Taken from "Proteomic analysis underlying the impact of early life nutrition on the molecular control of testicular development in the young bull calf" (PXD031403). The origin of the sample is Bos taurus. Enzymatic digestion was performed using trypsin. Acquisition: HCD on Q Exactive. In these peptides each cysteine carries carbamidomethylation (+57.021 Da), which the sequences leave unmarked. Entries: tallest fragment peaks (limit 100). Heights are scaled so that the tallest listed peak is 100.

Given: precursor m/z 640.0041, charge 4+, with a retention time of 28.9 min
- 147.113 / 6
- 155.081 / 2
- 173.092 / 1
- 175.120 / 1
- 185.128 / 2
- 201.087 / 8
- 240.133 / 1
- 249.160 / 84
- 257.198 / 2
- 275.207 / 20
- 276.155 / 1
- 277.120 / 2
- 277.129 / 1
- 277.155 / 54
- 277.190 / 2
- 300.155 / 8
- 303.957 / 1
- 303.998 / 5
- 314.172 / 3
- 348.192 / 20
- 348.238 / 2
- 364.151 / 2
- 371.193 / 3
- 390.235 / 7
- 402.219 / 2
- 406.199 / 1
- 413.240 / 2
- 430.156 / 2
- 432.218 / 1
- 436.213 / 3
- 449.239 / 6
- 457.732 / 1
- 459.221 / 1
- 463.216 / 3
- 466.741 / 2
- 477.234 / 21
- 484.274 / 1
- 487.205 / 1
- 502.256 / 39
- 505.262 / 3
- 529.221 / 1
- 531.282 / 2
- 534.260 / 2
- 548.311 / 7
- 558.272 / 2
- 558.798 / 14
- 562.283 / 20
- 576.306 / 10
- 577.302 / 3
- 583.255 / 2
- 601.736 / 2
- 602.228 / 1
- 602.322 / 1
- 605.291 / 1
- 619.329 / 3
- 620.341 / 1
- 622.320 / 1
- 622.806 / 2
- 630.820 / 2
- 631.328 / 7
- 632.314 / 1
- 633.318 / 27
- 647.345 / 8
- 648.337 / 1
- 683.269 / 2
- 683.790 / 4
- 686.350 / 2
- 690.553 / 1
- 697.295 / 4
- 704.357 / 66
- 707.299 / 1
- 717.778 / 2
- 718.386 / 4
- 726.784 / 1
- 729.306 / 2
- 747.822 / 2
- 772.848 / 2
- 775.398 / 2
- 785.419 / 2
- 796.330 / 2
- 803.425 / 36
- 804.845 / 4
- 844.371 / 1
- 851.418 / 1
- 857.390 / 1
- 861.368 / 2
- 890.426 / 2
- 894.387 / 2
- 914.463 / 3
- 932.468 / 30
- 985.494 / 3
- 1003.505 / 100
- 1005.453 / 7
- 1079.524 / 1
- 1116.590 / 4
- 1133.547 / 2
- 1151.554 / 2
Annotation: y1 +R (175.120); y4 +SSS (436.213); y5 +M(ox) (583.255); y6 +N (697.295); y7 +F (844.371); b2 +GP (155.081); b10^2+ (487.205); b13^2+ +DGG (601.736); b14^2+ +Y (683.269); b15^2+ +S (726.784); b15-H2O^2+ (717.778)
Interpretation: GPPSHGGHMDDGGYSM(ox)NFNM(ox)SSSR, probability 90%
Formula: C102H149N33O39S3
Matched intensity: 3%
Cleavages seen: 10 of 23
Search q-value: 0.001
Source protein: RNA binding motif protein X-linked (RBMX, D3JUI8)
Measured neutral mass: 2555.987 Da
Apparently also in the isolation window: YLAEVAAGDDKK (2+, m/z 640.33): y1 (147.113); y2 (275.207); b2 (277.155); b3 (348.192); y3 (390.235); b4 (477.234); y4 (505.262); y5 (562.283); b5 (576.306); y6 (633.318); b6 (647.345); y7 (704.357); b8 (775.398); y8 (803.425); b9 (890.426); y9 (932.468); y10 (1003.505); b10 (1005.453); y11 (1116.590); b11 (1133.547)